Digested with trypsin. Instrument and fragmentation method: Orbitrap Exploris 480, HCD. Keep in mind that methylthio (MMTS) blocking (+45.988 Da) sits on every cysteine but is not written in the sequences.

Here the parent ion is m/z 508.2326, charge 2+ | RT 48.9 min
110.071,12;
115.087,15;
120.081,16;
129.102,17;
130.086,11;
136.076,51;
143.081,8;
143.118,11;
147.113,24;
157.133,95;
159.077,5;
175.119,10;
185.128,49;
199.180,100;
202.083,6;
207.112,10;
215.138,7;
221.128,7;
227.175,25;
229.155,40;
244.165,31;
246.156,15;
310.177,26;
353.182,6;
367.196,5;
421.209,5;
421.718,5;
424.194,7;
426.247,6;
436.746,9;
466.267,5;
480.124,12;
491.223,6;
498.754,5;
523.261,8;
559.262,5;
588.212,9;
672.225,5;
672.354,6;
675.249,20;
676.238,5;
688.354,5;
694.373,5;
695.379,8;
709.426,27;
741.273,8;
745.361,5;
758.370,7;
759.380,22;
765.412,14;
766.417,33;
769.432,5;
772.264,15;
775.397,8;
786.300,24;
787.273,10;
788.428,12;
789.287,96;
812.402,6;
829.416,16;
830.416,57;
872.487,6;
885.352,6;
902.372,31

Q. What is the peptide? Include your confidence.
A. LLNSCEYK
Confidence: 0.99
Other contenders: none

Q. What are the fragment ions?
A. a2 = 199.18, y6 = 789.29, imm Y = 136.08, y7 = 902.37, y2 = 310.18, b2 = 227.18, y1 = 147.11, y5 = 675.25, y1-H2O = 129.10, y6-NH3 = 772.26, int(NSCE) = 480.12, y1-NH3 = 130.09, y4 = 588.21, y7-NH3 = 885.35, y3-H2O = 421.21

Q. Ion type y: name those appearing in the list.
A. y1, y2, y4, y5, y6 and y7.

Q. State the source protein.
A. T-kininogen 1 (Map1, P01048), residues 400 to 407; number of other genes with the same peptide: 6.